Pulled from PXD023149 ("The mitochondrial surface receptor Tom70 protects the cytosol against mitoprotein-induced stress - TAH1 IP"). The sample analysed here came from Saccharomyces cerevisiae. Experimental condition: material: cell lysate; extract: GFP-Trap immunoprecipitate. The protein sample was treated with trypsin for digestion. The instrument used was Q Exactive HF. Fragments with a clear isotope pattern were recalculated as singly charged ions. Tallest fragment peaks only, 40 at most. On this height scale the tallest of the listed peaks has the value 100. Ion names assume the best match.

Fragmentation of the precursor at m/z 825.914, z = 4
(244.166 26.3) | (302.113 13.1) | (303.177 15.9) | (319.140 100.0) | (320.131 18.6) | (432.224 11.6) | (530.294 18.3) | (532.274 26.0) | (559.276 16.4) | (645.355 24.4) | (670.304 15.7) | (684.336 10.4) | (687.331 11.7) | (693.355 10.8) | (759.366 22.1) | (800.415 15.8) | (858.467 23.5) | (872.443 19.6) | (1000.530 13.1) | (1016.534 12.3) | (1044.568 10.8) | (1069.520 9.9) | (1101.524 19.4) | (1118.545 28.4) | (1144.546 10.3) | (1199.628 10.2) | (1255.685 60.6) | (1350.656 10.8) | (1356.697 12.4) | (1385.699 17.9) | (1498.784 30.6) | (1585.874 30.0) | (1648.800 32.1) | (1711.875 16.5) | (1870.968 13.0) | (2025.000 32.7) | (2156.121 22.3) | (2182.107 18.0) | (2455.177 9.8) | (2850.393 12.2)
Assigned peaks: [(244.166, "y2"), (530.294, "y5"), (759.366, "y7"), (872.443, "y8"), (1000.530, "y9"), (1199.628, "y11"), (1385.699, "y13"), (693.355, "y13^2+"), (1498.784, "y14"), (1870.968, "y18"), (319.140, "b3"), (432.224, "b4"), (1118.545, "b10"), (302.113, "b3-NH3"), (1101.524, "b10-NH3")]
Putative IDs:
1. NGFIQSLKDDPSQSAN[+0.9840]VLGEAQKLNDSQAPK	very weak, 35%
2. NGFIQSLKDDPSQSANVLGEAQKLNDSQAPK isolated at M+1	very weak, 30%
3. NGFIQSLKDDPSQ[+0.9840]SANVLGEAQKLNDSQAPK	very weak, 20%